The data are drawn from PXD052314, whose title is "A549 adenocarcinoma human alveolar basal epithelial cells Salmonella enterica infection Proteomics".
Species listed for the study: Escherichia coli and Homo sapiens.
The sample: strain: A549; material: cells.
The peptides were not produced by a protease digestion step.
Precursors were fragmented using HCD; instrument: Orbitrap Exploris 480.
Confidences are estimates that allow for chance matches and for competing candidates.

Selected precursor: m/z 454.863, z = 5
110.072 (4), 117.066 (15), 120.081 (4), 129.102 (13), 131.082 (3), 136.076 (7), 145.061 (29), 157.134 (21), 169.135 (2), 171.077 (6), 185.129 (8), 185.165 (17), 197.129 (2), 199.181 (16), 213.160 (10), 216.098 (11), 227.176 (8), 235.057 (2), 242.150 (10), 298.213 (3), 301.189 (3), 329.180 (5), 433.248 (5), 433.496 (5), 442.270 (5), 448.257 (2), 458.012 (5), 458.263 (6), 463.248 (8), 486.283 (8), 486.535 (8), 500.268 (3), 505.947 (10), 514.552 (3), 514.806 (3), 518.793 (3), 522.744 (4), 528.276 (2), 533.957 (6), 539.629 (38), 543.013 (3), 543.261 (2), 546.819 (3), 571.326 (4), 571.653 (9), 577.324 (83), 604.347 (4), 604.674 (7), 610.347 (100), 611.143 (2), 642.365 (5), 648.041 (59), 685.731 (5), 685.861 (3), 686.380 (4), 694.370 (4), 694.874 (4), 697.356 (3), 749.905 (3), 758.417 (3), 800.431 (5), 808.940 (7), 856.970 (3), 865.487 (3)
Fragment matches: y12^2 = 694.370 | y12^3 = 463.248 | y13^2 = 758.417 | y13^3 = 505.947 | y14^2 = 808.940 | y14^3 = 539.629 | y15^2 = 865.487 | y15^3 = 577.324 | y16^3 = 610.347 | y17^3 = 648.041 | y18^3 = 685.731 | b2 = 145.061 | b3 = 216.098 | b4 = 329.180 | b5 = 442.270 | y12-17^2 = 685.861 | y13-17^2 = 749.905 | y14-17^2 = 800.431 | y15-17^2 = 856.970 | a2 = 117.066 | a4 = 301.189 | AI-28 internal = 157.134 | AI internal = 185.129 | IV-28 internal = 185.165 | II-28 internal = 199.181 | IV internal = 213.160 | II internal = 227.176 | GAI internal = 242.150 | AII internal = 298.213 | H immonium = 110.072 | Y immonium = 136.076 | y12^2 13C = 694.874
Candidate: SGAIIVLTKSGRSAHQVARYR (very likely, 90%)
Share of listed intensity explained: 78%
Backbone bonds with an ion: 8 of 20
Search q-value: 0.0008
Source protein: Pyruvate kinase PKM (PKM, P14618)
Location: 425-445
Protein's organism: Homo sapiens